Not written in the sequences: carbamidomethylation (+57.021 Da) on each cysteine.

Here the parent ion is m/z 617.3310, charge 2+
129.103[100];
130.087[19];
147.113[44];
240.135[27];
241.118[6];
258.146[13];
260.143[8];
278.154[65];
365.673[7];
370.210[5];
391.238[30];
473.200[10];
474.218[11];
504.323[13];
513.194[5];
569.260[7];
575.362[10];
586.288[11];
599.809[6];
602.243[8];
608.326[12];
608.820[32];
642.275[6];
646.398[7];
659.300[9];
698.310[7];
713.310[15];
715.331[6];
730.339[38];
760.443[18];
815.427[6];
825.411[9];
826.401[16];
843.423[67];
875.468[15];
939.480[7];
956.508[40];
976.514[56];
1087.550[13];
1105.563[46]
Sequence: KETDNAAIIMK (prob. 70%); alternatively KETN[Deamidated]NAAIIMK (prob. 20%)
The fragments do not clearly separate these candidates.
Measured neutral mass: 1232.647 Da
Matched peaks (top candidate): 147.113 (y1), 278.154 (y2), 391.238 (y3), 504.323 (y4), 575.362 (y5), 646.398 (y6), 760.443 (y7), 875.468 (y8), 976.514 (y9), 1105.563 (y10), 258.146 (b2), 474.218 (b4), 659.300 (b6), 730.339 (b7), 365.673 (b7^2), 843.423 (b8), 956.508 (b9), 1087.550 (b10), 129.103 (y1-18), 130.087 (y1-17), 260.143 (y2-18), 240.135 (b2-18), 241.118 (b2-17), 642.275 (b6-17), 713.310 (b7-17), 825.411 (b8-18), 826.401 (b8-17), 939.480 (b9-17), 815.427 (a8), 608.326 (p-18^2), 608.820 (p-17^2), 370.210 (NAAI internal)

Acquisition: The sample under study is from Homo sapiens. For digestion, trypsin was used. Fragmentation = HCD.